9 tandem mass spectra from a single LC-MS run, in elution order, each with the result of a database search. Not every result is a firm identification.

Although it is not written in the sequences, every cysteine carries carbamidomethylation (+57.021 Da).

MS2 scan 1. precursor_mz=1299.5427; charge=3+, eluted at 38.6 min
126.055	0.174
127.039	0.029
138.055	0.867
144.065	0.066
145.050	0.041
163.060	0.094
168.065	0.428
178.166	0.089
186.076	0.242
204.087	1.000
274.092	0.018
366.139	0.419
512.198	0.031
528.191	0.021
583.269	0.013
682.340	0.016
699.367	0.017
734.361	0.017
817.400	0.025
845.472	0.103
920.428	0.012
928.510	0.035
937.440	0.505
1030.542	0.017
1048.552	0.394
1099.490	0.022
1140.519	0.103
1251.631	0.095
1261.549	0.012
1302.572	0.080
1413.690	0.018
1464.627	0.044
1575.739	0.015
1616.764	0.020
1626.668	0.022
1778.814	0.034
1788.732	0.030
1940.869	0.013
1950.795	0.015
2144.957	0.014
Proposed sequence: none found

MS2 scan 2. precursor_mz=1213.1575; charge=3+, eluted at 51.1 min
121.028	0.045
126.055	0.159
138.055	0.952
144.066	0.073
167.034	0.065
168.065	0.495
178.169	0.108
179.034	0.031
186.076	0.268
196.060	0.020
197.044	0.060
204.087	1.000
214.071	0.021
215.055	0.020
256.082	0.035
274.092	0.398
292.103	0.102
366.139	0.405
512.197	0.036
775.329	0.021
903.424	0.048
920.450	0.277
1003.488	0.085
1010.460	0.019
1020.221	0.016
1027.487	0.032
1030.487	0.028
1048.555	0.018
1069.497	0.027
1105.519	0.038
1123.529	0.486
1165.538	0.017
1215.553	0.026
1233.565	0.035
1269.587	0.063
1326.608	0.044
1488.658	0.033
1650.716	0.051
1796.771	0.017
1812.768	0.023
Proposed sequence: unassigned

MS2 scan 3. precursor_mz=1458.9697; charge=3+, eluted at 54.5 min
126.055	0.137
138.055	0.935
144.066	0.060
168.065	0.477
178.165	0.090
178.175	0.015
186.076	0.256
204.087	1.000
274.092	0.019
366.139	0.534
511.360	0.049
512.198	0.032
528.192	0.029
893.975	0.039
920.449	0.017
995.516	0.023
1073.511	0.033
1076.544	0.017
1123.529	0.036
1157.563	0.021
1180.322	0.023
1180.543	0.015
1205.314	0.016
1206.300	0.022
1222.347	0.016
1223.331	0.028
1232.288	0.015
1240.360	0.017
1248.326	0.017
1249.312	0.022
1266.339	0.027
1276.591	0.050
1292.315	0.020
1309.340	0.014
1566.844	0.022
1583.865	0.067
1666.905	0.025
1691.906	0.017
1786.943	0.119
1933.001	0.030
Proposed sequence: no peptide assigned

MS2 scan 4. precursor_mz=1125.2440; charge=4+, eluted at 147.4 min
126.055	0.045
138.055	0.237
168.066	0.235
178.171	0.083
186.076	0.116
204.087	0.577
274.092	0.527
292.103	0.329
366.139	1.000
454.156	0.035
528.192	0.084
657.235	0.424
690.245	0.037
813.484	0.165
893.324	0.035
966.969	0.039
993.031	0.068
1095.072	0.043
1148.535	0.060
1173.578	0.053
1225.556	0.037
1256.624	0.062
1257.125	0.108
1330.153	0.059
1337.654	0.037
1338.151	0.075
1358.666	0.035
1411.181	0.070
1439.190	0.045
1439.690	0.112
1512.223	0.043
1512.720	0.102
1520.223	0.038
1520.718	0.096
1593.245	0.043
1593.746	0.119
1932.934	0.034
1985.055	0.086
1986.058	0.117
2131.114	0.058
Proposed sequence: unidentified

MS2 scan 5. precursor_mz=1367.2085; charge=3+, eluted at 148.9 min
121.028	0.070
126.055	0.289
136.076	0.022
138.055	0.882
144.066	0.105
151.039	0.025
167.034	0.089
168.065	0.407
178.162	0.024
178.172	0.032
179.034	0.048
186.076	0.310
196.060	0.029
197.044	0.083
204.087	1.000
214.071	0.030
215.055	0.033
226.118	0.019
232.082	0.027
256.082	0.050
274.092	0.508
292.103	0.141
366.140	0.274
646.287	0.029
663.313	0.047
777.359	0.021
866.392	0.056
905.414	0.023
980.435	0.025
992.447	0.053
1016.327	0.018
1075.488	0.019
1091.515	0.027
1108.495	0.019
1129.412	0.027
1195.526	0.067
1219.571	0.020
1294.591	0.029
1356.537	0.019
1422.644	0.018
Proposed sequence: no peptide assigned

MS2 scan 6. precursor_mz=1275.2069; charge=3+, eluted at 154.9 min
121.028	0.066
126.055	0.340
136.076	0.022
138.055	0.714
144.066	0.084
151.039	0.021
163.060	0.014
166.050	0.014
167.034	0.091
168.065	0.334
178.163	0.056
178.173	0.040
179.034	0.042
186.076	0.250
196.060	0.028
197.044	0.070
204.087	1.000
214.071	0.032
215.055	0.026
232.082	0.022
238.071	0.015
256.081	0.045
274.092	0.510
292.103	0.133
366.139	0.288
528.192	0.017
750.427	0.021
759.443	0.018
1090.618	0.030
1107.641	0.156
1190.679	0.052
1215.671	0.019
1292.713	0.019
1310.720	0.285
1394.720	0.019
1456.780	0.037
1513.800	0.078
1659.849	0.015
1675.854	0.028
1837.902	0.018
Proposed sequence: no confident match

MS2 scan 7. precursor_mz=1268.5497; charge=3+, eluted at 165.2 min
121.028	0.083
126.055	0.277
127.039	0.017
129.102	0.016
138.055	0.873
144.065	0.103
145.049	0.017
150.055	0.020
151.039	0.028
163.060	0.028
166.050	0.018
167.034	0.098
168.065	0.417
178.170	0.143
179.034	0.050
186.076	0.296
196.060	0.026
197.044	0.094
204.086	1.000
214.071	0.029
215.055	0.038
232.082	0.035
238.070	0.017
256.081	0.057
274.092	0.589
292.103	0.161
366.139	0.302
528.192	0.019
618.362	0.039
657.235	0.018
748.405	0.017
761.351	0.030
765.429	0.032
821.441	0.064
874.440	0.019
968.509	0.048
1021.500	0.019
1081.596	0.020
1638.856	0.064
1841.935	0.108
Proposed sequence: MTQESALIFPFLNK plus an N-glycan near 2165 Da; its composition is open 90%
Labelled peaks:
m/z 204.086: ox HexNAc
m/z 138.055: ox HexNAc fragment
m/z 274.092: ox NeuAc-H2O
m/z 168.065: ox HexNAc-2H2O
m/z 366.139: ox HexHexNAc
m/z 186.076: ox HexNAc-H2O
m/z 292.103: ox NeuAc
m/z 1841.935: Y1
m/z 144.065: ox HexNAc fragment
m/z 1638.856: Y0
m/z 618.362: y5
m/z 765.429: y6
m/z 761.351: b7
m/z 1021.500: b9
m/z 528.192: ox Hex2HexNAc
m/z 874.440: b8
m/z 657.235: ox HexHexNAcNeuAc
m/z 748.405: y6-NH3
m/z 129.102: y1-H2O

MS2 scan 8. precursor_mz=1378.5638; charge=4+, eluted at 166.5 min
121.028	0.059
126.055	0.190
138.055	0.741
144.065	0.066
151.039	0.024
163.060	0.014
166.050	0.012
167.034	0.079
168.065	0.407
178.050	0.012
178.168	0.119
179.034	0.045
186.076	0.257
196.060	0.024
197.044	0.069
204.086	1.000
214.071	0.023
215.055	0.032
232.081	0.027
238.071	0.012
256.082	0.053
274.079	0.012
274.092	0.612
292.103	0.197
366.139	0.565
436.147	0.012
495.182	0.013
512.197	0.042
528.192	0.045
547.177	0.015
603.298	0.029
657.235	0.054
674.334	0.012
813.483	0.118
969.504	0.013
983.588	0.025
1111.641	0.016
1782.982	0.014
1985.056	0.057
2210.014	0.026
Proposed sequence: no reliable match

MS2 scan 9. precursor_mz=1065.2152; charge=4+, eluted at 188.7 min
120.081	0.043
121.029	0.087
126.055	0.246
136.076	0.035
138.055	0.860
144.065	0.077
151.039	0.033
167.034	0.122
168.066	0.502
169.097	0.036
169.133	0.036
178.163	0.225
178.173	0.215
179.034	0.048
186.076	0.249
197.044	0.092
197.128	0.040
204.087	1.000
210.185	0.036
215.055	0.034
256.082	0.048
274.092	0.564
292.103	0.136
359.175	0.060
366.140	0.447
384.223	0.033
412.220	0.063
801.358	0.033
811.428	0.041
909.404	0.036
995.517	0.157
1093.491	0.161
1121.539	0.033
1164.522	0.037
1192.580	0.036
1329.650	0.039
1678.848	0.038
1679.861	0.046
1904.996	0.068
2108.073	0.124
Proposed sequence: no peptide assigned

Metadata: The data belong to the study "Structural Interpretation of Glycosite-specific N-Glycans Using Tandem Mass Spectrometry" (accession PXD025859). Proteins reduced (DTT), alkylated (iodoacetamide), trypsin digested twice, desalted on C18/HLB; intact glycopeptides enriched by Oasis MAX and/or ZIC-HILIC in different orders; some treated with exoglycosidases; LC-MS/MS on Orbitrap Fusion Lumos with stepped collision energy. Sample details: organism: Mus musculus; material: brain; treatment: untreated; extract: C18 desalting, MAX then HILIC glycopeptide enrichment. Digestion of the proteins employed trypsin. Mass spectrometer: Orbitrap Fusion Lumos. Fragmentation method: HCD.